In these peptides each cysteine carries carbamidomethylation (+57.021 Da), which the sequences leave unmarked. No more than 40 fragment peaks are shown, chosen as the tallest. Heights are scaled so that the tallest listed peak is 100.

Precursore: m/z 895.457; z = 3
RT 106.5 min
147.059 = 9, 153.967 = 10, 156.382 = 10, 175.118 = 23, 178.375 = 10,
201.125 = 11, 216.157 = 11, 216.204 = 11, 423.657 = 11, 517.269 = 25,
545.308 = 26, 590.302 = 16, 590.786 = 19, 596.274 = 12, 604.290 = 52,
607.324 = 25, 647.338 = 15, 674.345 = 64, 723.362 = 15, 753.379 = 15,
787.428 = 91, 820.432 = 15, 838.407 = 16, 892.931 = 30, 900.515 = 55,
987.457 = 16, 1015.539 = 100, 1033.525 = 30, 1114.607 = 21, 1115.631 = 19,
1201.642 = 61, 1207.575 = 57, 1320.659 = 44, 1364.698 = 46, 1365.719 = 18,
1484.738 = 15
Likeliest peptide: unassigned

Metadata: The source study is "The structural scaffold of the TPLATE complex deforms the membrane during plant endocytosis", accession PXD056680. The biological material was derived from Arabidopsis thaliana. The proteins underwent trypsin digestion.